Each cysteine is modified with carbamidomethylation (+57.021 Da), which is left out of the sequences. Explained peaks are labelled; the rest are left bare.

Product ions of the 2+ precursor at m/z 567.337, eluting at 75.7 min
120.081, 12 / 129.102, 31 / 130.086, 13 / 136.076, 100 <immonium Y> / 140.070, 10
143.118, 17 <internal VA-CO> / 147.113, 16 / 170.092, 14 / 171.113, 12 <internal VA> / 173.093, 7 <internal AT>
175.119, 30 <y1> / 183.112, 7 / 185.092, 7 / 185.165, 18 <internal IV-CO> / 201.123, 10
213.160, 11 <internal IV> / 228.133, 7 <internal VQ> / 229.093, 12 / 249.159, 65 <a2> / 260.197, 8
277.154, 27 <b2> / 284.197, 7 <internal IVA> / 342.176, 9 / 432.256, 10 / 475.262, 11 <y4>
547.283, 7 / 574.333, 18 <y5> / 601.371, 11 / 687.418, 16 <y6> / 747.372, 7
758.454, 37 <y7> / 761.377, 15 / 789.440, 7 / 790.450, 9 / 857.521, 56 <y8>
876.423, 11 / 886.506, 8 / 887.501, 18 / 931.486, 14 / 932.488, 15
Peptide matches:
1. YIVALVQATR, probability 99%
Formula: C52H88N14O14
Monoisotopic mass: 1132.6604 Da
Protein match: ATPase, AAA_3 family MoxR-like ATPase (moxR, Q1LEN5)
Position in protein: 232-241
Species: Cupriavidus metallidurans
Measured neutral mass: 1132.659 Da

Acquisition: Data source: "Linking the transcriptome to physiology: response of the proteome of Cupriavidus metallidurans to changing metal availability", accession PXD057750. Organism(s): Cupriavidus metallidurans CH34. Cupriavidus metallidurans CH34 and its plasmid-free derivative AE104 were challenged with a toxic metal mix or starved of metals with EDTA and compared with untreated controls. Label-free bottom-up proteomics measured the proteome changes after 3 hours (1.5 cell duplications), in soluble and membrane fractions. Recorded for this sample: medium: Tris-buffered mineral salt medium with sodium gluconate. Proteins were cut into peptides with trypsin. MS instrument: Orbitrap Exploris 480 | fragmentation: HCD.